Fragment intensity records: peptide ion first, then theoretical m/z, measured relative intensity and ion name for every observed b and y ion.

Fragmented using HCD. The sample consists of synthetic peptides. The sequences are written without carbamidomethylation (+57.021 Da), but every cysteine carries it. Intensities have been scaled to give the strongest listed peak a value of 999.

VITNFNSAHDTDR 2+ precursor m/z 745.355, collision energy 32
175.119 318 y1
213.160 540 b2
290.146 38 y2
314.207 105 b3
391.194 371 y3
401.178 39 y7 2+
458.199 33 y8 2+
506.221 230 y4
531.734 189 y9 2+
575.319 75 b5
588.755 255 y10 2+
639.279 999 y11 2+
643.279 416 y5
695.821 216 y12 2+
714.317 290 y6
801.349 497 y7
915.391 843 y8
1062.460 449 y9
1099.517 45 b10
1176.503 380 y10
1277.551 937 y11
1315.591 33 b12

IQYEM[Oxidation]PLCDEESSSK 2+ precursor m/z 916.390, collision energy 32
147.113 24 y1
234.145 49 y2
242.150 559 b2
321.177 57 y3
405.213 121 b3
408.209 110 y4
534.256 91 b4
537.251 79 y5
576.248 80 y10 2+
649.766 70 y11 2+
666.294 117 y6
681.291 40 b5
781.321 115 y7
795.819 11 y13 2+
859.848 10 y14 2+
941.352 232 y8
1054.436 70 y9
1151.489 999 y10
1295.528 5 b10
1298.524 118 y11
1427.567 66 y12
1590.630 99 y13

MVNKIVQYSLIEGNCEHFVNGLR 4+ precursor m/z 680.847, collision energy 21
407.236 91 b7 2+
488.768 131 b8 2+
515.581 110 y13 3+
532.284 411 b9 2+
588.826 120 b10 2+
645.368 173 b11 2+
651.804 591 y11 2+
716.325 999 y12 2+
772.867 959 y13 2+
829.409 422 y14 2+
830.757 151 y21 3+
872.925 250 y15 2+
954.457 216 y16 2+
1176.645 118 b10

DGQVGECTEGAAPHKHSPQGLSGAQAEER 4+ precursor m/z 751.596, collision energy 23
173.056 37 b2
175.119 5 y1
301.114 396 b3
304.162 12 y2
316.654 3 y5 2+
380.683 5 y7 2+
400.183 158 b4
424.199 13 y8 2+
433.204 6 y3
457.204 18 b5
504.241 17 y4
586.247 14 b6
610.306 9 y17 3+
621.807 21 y12 2+
632.300 17 y5
633.986 7 y18 3+
662.962 3 b19 3+
665.323 6 y13 2+
676.672 15 y20 3+
703.337 6 y6
719.686 12 y21 3+
733.853 7 y14 2+
748.675 6 b22 3+
753.368 34 y22 3+
760.358 24 y7
797.900 6 y15 2+
806.712 120 y23 3+
834.047 3 b25 3+
847.390 28 y8
849.726 95 y24 3+
857.726 7 b26 3+
868.733 999 y25 3+
881.384 4 b17 2+
901.756 440 y26 3+
914.956 33 y17 2+
944.442 10 y27 3+
950.475 5 y18 2+
1014.504 10 y20 2+
1017.496 5 y10
1151.019 3 b23 2+
1242.607 6 y12

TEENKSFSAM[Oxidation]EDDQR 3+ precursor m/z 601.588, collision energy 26
175.119 29 y1
231.098 514 b2
303.178 392 y2
360.140 50 b3
405.158 198 y6 2+
418.204 82 y3
440.677 108 y7 2+
462.209 43 b8 2+
474.183 36 b4
484.193 69 y8 2+
497.727 65 b9 2+
533.231 175 y4
557.727 24 y9 2+
571.245 61 b10 2+
635.766 12 b11 2+
662.274 431 y5
665.291 75 y11 2+
689.310 34 b6
722.312 213 y12 2+
750.793 23 b13 2+
786.833 999 y13 2+
809.309 269 y6
836.378 52 b7
851.355 127 y14 2+
880.346 93 y7
923.411 59 b8
967.379 102 y8
994.448 117 b9
1114.447 14 y9
1201.479 63 y10

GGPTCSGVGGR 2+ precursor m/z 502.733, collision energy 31
115.050 19 b2
175.119 117 y1
212.103 103 b3
232.140 27 y2
289.162 223 y3
313.151 122 b4
346.661 33 y7 2+
388.230 71 y4
397.185 23 y8 2+
445.252 375 y5
445.711 999 y9 2+
473.181 22 b5
474.222 66 y10 2+
532.284 709 y6
692.314 960 y7
793.362 554 y8
890.415 57 y9

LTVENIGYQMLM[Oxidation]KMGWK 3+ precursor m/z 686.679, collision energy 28
147.113 62 y1
215.139 368 b2
314.207 10 b3
333.192 14 y2
390.214 73 y3
443.250 31 b4
521.254 36 y4
557.293 43 b5
584.787 31 y9 2+
649.349 62 y5
666.319 63 y10 2+
694.830 447 y11 2+
751.372 132 y12 2+
796.384 33 y6
808.393 395 y13 2+
872.915 637 y14 2+
890.462 187 b8
909.469 41 y7
922.449 999 y15 2+
972.973 442 y16 2+
1040.509 54 y8
1168.568 53 y9
1388.652 60 y11